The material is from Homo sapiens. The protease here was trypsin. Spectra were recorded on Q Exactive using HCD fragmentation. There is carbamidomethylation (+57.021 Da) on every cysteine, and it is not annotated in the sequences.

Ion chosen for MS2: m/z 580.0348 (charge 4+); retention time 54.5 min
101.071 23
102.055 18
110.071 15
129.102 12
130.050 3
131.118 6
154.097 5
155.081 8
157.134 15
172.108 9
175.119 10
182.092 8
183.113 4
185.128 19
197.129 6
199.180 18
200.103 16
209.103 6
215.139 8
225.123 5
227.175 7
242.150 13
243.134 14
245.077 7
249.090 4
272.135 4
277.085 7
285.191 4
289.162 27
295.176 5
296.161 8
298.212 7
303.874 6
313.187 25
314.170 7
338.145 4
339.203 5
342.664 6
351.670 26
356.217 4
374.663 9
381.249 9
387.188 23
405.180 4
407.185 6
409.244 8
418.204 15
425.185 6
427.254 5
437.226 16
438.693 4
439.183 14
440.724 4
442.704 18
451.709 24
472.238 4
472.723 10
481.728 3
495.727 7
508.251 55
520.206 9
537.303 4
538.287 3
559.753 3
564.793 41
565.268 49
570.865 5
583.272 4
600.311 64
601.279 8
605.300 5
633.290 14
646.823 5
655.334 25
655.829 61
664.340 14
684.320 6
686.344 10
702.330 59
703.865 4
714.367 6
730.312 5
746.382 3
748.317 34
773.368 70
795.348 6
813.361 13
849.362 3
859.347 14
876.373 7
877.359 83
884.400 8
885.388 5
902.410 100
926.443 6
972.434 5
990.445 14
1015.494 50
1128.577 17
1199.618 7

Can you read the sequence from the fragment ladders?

With a charge of 4+, the precursor at m/z 580.0348 amounts to 2316.110 Da as a neutral molecule.

Starting from water plus a proton (19.018), the y series reads from the C-terminus:
y1 175.119: +156.101 = R
y2 289.162: +114.043 = N
y3 418.204: +129.042 = E
y4 565.268: +147.064 = F
y5 702.330: +137.062 = H
y6 773.368: +71.038 = A
y7 902.410: +129.042 = E
y8 1015.494: +113.084 = L/I
y9 1128.577: +113.083 = L/I
y10 1199.618: +71.041 = A
From the last y ion to the intact peptide (MH+): 1117.50 = a gap, left open

b ladder (N-terminus first), start = proton (1.007):
b2 277.085: +276.078 = a gap that fits E + M(+15.99) (order open)
b3 405.180: +128.095 = K
b4 520.206: +115.026 = D
b5 633.290: +113.084 = L/I
b6 748.317: +115.027 = a gap consistent with D
b7 877.359: +129.042 = E
b8 990.445: +113.086 = L/I

The complement of y 1199.618 lies 128.06 from b 990.445: Q

From these steps alone: {276.078}KDL{115.027}ELQALLEAHFENR. L = Leu or Ile.

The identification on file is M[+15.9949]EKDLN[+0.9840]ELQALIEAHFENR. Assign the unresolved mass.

M[+15.9949]E accounts for the 276.078 gap (calc. 276.078).
N[+0.9840] accounts for the 115.027 gap (calc. 115.027).
Whole peptide: calculated 2316.106 Da, measured 2316.110.

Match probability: 99%
Peak assignments: y7 = 902.410 | b7 = 877.359 | y6 = 773.368 | y10++ = 600.311 | y11-NH3++ = 655.829 | y5 = 702.330 | y8++ = 508.251 | y8 = 1015.494 | y4 = 565.268 | y9++ = 564.793 | b6 = 748.317 | y2 = 289.162 | y5++ = 351.670 | y11-H2O++ = 655.334 | internal LQA = 313.187 | y7++ = 451.709 | imm Q = 101.071 | y6++ = 387.188 | internal AL = 185.128 | imm E = 102.055 | internal LI-CO = 199.180 | y7-H2O++ = 442.704 | y9 = 1128.577 | internal QA = 200.103 | internal AL-CO = 157.134 | y3 = 418.204 | imm H = 110.071 | b7++ = 439.183 | y11++ = 664.340 | internal EL = 243.134 | b7-H2O = 859.347 | b8 = 990.445 | b5 = 633.290 | b7-CH4SO = 813.361 | internal LQ = 242.150 | y1 = 175.119 | b4 = 520.206 | b6++ = 374.663 | internal QA-CO = 172.108 | internal IEA-H2O = 296.161 | y7-H2O = 884.400 | internal EL-CO = 215.139 | b8++ = 495.727 | internal LI = 227.175 | b2 = 277.085 | internal N[+0.9840]E = 245.077 | y10 = 1199.618 | internal ALI = 298.212 | internal IEA = 314.170 | y5-H2O++ = 342.664 | b8-CH4SO = 926.443 | internal AH = 209.103 | y5-H2O = 684.320 | internal ALIE = 427.254 | y7-NH3 = 885.388 | internal EL-H2O = 225.123 | b6-H2O = 730.312 | b8-H2O = 972.434 | a5 = 605.300 | internal LIE = 356.217 | a2 = 249.090 | b3 = 405.180 | internal EAH = 338.145 | y2-NH3 = 272.135 | internal KDLN[+0.9840] = 472.238 | b9++ = 559.753 | a7 = 849.362